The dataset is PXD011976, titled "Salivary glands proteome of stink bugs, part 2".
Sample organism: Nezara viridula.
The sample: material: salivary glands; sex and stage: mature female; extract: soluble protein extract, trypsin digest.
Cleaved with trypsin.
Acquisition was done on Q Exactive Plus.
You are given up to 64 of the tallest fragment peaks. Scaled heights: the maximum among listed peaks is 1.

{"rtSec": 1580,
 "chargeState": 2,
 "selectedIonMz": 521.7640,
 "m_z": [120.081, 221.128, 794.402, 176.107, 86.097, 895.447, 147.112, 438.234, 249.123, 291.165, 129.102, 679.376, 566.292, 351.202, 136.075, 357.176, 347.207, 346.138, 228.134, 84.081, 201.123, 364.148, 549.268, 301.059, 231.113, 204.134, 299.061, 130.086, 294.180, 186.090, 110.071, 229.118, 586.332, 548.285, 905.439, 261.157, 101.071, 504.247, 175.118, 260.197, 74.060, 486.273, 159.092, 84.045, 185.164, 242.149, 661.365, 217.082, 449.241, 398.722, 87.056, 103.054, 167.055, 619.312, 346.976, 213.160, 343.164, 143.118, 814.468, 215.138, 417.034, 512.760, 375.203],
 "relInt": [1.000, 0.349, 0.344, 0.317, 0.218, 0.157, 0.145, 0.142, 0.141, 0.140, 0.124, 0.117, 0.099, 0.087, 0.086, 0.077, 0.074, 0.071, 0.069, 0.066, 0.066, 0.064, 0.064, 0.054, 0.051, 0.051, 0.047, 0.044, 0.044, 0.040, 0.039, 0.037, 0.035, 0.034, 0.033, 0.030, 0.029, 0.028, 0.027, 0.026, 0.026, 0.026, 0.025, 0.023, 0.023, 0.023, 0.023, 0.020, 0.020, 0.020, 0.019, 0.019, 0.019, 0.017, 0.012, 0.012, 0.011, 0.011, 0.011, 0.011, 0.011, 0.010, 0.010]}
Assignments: 147.112 (y1 +K) | 204.134 (y2 +G) | 291.165 (y3 +S) | 438.234 (y4 +F) | 566.292 (y5 +Q) | 679.376 (y6 +I) | 794.402 (y7 +D) | 895.447 (y8 +T) | 249.123 (b2 +FT) | 364.148 (b3 +D) | 129.102 (y1-H2O) | 130.086 (y1-NH3) | 548.285 (y5-H2O) | 549.268 (y5-NH3) | 661.365 (y6-H2O) | 231.113 (b2-H2O) | 346.138 (b3-H2O) | 221.128 (a2) | 512.760 (precursor-H2O++) | 201.123 (int DI-CO) | 217.082 (int TD) | 229.118 (int DI) | 242.149 (int IQ) | 357.176 (int DIQ) | 504.247 (int DIQF) | 74.060 (imm(T)) | 84.045 (imm(Q-NH3)) | 84.081 (imm(K-NH3)) | 86.097 (imm(L/I)) | 101.071 (imm(Q)) | 120.081 (imm(F))
Call: FTDIQFSGK
Estimated confidence: 99%
Modified residues: none
Formula: C48H71N11O15
Mass error: +0.3 ppm
Explained intensity: 75%
Bond coverage: 8 of 8
From protein: NADH-ubiquinone oxidoreductase 75 kDa subunit, mitochondrial (NEZAVI_LOCUS13768, A0A9P0HPD1)
Taxon: Nezara viridula
Residues whose order the peaks leave open: none